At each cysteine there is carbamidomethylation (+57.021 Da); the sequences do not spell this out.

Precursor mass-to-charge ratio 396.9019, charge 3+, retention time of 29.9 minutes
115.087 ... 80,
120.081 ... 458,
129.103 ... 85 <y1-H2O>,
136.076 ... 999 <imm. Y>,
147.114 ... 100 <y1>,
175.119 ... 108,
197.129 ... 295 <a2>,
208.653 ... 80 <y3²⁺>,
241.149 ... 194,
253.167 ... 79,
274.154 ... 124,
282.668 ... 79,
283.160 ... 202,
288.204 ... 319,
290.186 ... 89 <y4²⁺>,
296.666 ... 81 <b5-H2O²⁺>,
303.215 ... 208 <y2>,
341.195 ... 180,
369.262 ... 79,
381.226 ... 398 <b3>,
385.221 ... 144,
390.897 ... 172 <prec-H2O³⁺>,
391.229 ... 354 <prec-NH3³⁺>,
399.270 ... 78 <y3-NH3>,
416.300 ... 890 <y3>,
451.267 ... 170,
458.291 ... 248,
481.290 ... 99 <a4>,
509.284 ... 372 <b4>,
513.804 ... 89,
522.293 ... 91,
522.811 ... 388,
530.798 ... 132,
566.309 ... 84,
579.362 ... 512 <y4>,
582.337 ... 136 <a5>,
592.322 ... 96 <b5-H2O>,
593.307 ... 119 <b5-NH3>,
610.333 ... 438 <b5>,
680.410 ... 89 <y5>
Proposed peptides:
1. [Gln->pyro-Glu]-QLRQTYIRK | almost certain
PTMs: cyclisation to pyroglutamate on the N-terminus; Molecular formula: C53H89N17O14; Monoisotopic mass: 1187.6775 Da; Error: +5.4 ppm; Matched intensity: 64%; Backbone bonds with an ion: 6 of 8; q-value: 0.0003

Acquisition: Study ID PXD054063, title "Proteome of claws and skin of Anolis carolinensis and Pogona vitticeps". The study covers Anolis carolinensis and Pogona vitticeps. For digestion, trypsin was used. Setup: Orbitrap Exploris 480, HCD.